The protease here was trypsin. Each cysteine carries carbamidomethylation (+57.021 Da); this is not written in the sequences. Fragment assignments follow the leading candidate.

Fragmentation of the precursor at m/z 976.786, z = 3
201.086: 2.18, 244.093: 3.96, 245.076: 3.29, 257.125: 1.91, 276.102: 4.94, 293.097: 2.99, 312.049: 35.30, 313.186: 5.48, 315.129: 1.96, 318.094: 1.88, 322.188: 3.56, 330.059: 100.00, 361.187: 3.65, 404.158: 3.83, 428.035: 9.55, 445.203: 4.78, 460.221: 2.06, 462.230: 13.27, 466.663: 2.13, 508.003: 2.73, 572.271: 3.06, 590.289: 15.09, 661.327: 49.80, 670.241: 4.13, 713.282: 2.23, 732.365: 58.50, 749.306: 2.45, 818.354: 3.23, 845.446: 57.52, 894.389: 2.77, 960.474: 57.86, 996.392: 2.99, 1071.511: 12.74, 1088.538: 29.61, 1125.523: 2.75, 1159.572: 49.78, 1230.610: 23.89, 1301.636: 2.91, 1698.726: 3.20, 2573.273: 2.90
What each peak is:
  361.19 y3
  462.23 y4
  590.29 y5
  661.33 y6
  732.37 y7
  845.45 y8
  960.47 y9
  1088.54 y10
  1159.57 y11
  1230.61 y12
  1301.64 y13
  313.19 b3
  460.22 b4
  1698.73 b15
  445.20 y4-NH3
  572.27 y5-H2O
  1071.51 y10-NH3
  1125.52 b21-H2O^2
  201.09 internal-EA
  244.09 internal-QD
  245.08 internal-DE
  257.13 internal-QQ
  276.10 internal-QM(ox)
  315.13 internal-AQD
  318.09 internal-SDD
  404.16 internal-QM(ox)Q
Candidate sequences:
  LAQM(ox)QQLSHQSDDEAAAQDLAAQTGER (almost certain)
Formula: C117H190N38O48S
Calculated mass: 2927.3315 Da
Share of listed intensity explained: 70%
Bonds covered: 13 of 26
Observed mass: 2927.336 Da
Residues whose order the peaks leave open: L1-Q3, Q5-E14, G25-R27